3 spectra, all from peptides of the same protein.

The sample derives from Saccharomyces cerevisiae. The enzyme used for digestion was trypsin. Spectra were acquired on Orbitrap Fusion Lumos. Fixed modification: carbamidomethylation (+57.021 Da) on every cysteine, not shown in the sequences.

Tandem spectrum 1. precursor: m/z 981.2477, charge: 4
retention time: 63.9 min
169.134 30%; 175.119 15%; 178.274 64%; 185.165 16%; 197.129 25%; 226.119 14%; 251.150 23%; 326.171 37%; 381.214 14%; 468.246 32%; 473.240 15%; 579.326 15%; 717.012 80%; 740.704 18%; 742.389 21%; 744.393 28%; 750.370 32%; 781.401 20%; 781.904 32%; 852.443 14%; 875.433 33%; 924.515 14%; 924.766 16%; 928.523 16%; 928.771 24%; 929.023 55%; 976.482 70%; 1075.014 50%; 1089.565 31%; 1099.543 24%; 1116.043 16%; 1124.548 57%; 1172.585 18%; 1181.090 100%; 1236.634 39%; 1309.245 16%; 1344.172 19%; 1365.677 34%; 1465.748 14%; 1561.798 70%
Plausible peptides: {"HLTNLYLEDKPEHISQDDVLPVEFLTMYISYAK": "very high"}
Labelled peaks: 381.214 = y(3), 468.246 = y(4), 744.393 = y(6), 875.433 = y(7), 976.482 = y(8), 1089.565 = y(9), 1236.634 = y(10), 1365.677 = y(11), 1561.798 = y(13), 781.401 = y(13)++, 251.150 = b(2), 579.326 = b(5), 742.389 = b(6), 1099.543 = b(9), 852.443 = b(14)++, 1075.014 = b(18)++, 717.012 = b(18)+++, 1124.548 = b(19)++, 1181.090 = b(20)++, 1116.043 = b(19)-NH3++, 1172.585 = b(20)-NH3++, 169.134 = internal-PV-CO, 197.129 = internal-PV, 326.171 = internal-PVE, 473.240 = internal-PVEF, 781.904 = y(13)++ M+1

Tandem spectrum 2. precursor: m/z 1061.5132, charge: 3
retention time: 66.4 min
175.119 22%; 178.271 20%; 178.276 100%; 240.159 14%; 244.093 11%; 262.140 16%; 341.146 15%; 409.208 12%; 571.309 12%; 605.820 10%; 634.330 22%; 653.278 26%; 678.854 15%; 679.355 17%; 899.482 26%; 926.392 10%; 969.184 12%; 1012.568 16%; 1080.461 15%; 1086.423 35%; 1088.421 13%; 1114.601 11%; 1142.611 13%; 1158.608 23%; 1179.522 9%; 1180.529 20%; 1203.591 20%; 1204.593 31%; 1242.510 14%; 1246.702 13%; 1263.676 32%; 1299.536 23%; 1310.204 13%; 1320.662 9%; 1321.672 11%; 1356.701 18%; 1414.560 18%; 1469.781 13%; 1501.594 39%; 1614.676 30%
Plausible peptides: {"DVDTKQLVLESGALVLSDGGVCCIDEFDK": "very high"}
Labelled peaks: 262.140 = y(2), 409.208 = y(3), 653.278 = y(5), 926.392 = y(7), 1086.423 = y(8), 1242.510 = y(10), 1299.536 = y(11), 1414.560 = y(12), 1501.594 = y(13), 1614.676 = y(14), 899.482 = b(8), 1012.568 = b(9), 571.309 = b(10)++, 1356.701 = b(13), 678.854 = b(13)++, 1469.781 = b(14), 605.820 = b(11)-H2O++, 634.330 = b(12)-H2O++, 679.355 = b(13)++ M+1

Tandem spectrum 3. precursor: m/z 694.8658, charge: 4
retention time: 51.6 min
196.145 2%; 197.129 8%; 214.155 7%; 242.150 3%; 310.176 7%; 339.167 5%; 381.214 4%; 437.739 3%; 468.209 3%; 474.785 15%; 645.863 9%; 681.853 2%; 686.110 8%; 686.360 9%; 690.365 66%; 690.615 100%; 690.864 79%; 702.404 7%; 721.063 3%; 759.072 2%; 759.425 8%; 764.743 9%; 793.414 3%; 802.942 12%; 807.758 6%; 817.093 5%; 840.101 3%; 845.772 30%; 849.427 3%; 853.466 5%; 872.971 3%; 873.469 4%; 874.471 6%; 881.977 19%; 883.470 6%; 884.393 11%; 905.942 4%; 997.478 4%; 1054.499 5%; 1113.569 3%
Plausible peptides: {"QLNEMRELGTSNLNLDARNLLAYK": "very high"}
Labelled peaks: 310.176 = y(2), 381.214 = y(3), 474.785 = y(8)++, 645.863 = y(11)++, 702.404 = y(12)++, 759.425 = y(13)++, 802.942 = y(14)++, 853.466 = y(15)++, 881.977 = y(16)++, 721.063 = y(19)+++, 764.743 = y(20)+++, 807.758 = y(21)+++, 845.772 = y(22)+++, 883.470 = y(23)+++, 242.150 = b(2), 872.971 = y(16)-H2O++, 873.469 = y(16)-NH3++, 339.167 = b(3)-NH3, 468.209 = b(4)-NH3, 884.393 = b(7)-NH3, 997.478 = b(8)-NH3, 1054.499 = b(9)-NH3, 905.942 = b(16)-H2O++, 214.155 = a(2), 690.365 = precursor-H2O++++, 690.615 = precursor-NH3++++, 690.864 = precursor-NH3++++ M+1

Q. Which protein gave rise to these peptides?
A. DNA replication licensing factor MCM4 (MCM4, P30665).

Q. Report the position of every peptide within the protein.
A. QLNEMRELGTSNLNLDARNLLAYK (229-252), DVDTKQLVLESGALVLSDGGVCCIDEFDK (608-636), HLTNLYLEDKPEHISQDDVLPVEFLTMYISYAK (723-755).

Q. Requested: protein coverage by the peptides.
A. 86 of 933 residues, which is 9%.